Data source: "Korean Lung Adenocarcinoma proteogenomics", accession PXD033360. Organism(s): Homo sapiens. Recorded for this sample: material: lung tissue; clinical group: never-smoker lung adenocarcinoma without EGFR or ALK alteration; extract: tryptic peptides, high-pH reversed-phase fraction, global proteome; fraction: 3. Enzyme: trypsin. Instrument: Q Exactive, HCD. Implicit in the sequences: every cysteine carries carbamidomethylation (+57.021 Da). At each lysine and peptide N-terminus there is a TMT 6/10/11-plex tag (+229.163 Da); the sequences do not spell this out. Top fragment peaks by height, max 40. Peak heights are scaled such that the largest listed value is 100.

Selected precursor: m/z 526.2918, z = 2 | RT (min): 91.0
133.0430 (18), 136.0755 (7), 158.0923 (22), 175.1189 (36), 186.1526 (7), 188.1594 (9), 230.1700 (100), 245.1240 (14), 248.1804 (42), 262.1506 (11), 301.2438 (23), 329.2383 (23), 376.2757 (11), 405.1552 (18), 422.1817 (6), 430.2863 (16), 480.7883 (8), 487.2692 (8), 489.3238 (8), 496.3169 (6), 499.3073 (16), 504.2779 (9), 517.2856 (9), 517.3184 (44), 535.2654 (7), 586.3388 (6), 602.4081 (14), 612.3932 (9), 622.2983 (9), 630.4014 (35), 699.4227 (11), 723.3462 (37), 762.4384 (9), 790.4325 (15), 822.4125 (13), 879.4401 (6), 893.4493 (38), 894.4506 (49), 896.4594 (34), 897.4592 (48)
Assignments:
175.1189	y1
262.1506	y2
422.1817	y3
535.2654	y4
622.2983	y5
723.3462	y6
329.2383	b1
430.2863	b2
517.3184	b3
630.4014	b4
790.4325	b5
158.0923	y1-NH3
245.1240	y2-NH3
405.1552	y3-NH3
499.3073	b3-H2O
612.3932	b4-H2O
301.2438	a1
489.3238	a3
602.4081	a4
762.4384	a5
517.2856	precursor-H2O++
133.0430	immonium C(cam)
230.1700	intact tag
Interpretation: VTSLCSR
Reliability: 99%
Next best: none
Theoretical neutral mass: 1050.5695 Da; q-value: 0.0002; Protein: Nuclear pore complex protein Nup98-Nup96 (NUP98, P52948); Protein's organism: Homo sapiens; Order not shown by the fragments: none